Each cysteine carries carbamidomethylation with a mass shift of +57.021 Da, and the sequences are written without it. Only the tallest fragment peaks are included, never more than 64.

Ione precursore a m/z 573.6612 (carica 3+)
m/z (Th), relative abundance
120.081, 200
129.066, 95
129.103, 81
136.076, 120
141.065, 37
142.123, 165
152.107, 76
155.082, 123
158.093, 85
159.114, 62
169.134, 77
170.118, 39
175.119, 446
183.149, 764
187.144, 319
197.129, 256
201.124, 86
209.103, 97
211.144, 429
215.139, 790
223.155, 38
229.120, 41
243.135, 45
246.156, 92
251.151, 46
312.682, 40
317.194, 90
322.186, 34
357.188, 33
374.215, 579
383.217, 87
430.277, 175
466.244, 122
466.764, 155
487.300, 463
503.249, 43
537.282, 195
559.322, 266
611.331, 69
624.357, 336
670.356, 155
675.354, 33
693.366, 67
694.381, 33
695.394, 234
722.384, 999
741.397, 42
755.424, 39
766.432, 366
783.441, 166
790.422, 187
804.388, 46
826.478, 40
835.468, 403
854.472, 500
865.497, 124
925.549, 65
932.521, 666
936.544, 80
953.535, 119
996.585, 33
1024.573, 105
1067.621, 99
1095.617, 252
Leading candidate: VDRDALLAVAAHIGAAR (prob. 99%)
Modifications: none
Monoisotopic mass: 1717.9588 Da
Error: +1.8 ppm
Cleavages seen: 11 of 16
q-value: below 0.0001
Order not shown by the fragments: V1-L6
Assigned peaks:
y1 +R	175.119
y2 +A	246.156
y3 +A	317.194
y4 +G	374.215
y5 +I	487.300
y6 +H	624.357
y6^2	312.682
y7 +A	695.394
y8 +A	766.432
y9 +V	865.497
y10 +A	936.544
b6	670.356
b7 +L	783.441
b8 +A	854.472
b9 +V	953.535
b10 +A	1024.573
b11 +A	1095.617
y1-NH3	158.093
y4-NH3	357.188
b7-H2O^2	383.217
a8	826.478
a9	925.549
a10	996.585
a11	1067.621
int. AHI	322.186
Likely also present: LTPLYELAAR/2 at m/z 573.83, with b2 215.139, y4 430.277, y5 559.322, y6 722.384, y7 835.468, y8 932.521

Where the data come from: The sample was sourced from Microbacterium sp. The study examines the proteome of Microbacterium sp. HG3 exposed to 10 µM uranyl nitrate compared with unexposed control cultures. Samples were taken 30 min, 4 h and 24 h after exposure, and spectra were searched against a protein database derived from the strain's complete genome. Protease for the digest: trypsin. Spectra were acquired on Q Exactive HF.